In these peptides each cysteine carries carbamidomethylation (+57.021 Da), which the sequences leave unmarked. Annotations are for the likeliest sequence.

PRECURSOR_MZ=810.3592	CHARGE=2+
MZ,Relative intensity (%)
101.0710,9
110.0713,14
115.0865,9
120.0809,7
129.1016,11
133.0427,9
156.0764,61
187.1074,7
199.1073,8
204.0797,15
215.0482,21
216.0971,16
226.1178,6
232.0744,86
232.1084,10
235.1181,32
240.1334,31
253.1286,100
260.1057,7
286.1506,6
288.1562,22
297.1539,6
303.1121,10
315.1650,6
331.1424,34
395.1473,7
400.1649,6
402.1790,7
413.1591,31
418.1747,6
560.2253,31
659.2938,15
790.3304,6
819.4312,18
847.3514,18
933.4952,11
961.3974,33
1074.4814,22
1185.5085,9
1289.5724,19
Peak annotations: 156.0764 y1; 253.1286 y2; 413.1591 y3; 560.2253 y4; 659.2938 y5; 790.3304 y6; 847.3514 y7; 961.3974 y8; 1074.4814 y9; 1289.5724 y11; 232.0744 b2; 331.1424 b3; 418.1747 b4; 235.1181 y2-H2O; 395.1473 y3-H2O; 1185.5085 y10-NH3; 400.1649 b4-H2O; 204.0797 a2; 187.1074 internal VS; 216.0971 internal SQ; 232.1084 internal CV-CO; 260.1057 internal CV; 297.1539 internal VSQ-H2O; 303.1121 internal NGM; 315.1650 internal VSQ; 402.1790 internal NGMV; 101.0710 Imm-Q; 110.0713 Imm-H; 120.0809 Imm-F; 133.0427 Imm-C(cam)
Hits:
- ACVSQLNGMVFCPH (high, 99%)
Share of listed intensity explained: 82%
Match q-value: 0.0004
Source protein: Histone-lysine N-methyltransferase EHMT2 (EHMT2, Q96KQ7)
Location: 522-535
Species: Homo sapiens
Observed mass: 1618.704 Da
Order not fixed by the main ion series: A1-C2

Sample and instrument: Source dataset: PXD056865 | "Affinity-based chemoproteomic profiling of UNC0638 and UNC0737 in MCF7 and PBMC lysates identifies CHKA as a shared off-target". Species: Homo sapiens. Sample conditions: strain: peripheral blood mononuclear cells; material: whole cell lysate; extract: affinity pull-down on immobilised UNC0965 (biotinylated UNC0638). Cleaved with trypsin. The spectra were recorded on Q Exactive. Processing: isotope clusters collapsed and converted to charge 1; other peaks left as measured.